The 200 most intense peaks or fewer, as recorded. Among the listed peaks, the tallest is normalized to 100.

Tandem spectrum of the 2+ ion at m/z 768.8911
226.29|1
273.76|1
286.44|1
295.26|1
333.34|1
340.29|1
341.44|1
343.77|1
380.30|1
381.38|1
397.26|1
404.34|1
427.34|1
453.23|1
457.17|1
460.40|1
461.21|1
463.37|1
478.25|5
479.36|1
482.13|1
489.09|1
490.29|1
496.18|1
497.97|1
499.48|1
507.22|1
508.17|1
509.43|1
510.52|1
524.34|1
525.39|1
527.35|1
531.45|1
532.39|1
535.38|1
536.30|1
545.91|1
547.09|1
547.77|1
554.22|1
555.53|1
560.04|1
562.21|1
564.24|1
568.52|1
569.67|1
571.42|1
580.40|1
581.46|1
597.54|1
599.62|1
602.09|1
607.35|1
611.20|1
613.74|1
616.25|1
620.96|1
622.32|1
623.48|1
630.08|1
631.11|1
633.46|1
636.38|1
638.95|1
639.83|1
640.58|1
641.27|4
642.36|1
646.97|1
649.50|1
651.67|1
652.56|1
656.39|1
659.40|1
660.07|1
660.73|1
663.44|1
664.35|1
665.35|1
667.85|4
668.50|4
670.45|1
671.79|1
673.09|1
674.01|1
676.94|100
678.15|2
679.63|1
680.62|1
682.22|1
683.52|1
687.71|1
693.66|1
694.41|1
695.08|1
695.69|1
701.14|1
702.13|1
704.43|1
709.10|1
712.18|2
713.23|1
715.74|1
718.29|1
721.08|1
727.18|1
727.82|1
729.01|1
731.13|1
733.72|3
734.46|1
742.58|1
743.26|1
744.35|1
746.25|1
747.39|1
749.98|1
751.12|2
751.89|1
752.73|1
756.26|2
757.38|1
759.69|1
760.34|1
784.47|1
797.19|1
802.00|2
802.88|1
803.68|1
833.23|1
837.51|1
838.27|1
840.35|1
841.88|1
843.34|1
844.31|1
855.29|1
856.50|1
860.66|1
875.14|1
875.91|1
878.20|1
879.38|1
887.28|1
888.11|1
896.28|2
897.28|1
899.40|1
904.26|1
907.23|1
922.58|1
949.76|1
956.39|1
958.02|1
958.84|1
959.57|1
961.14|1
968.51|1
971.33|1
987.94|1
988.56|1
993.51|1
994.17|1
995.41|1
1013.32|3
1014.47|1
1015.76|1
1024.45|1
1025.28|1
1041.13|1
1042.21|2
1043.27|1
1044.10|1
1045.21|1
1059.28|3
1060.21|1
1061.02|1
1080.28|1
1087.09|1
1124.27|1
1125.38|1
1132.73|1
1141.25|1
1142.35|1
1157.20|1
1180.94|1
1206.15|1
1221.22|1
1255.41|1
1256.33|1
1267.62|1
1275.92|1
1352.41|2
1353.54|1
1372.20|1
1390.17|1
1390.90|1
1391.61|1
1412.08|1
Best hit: ALPNQGTVDYPSFK (0.99)
Modifications: none; Monoisotopic mass: 1535.7620 Da; Mass error: +3.7 ppm; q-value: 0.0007; Protein match: GTP-binding nuclear protein Ran-2 (RAN2, Q7GD79); Protein's organism: Oryza sativa; Observed mass: 1535.768 Da; Residues whose order the peaks leave open: P3-Q5, G6-V8, P11-K14
Matched peaks: 478.25 = y4, 479.36 = y4 13C, 641.27 = y5, 642.36 = y5 13C, 667.85 = y12-H2O++, 676.94 = y12++, 733.72 = y13++, 756.26 = y6, 757.38 = y6 13C, 896.28 = b9, 897.28 = b9 13C, 1013.32 = y9, 1014.47 = y9 13C, 1059.28 = b10, 1060.21 = b10 13C

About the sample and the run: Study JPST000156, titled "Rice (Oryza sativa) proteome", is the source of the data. Sample origin: Oryza sativa. Shotgun proteogenomics of undifferentiated cultured rice cells to build a proteome database that maps peptides to the rice genome and finds novel gene features. Tryptic digests were analysed unfractionated or after strong cation exchange or isoelectric focusing fractionation. Experimental condition: material: undifferentiated cultured cells; extract: tryptic digest; fraction: SCX flow-through. The peptides result from digestion with trypsin. Precursors were fragmented using CID; instrument: LTQ Orbitrap. MS2 resolution: low (0.5 m/z tolerance).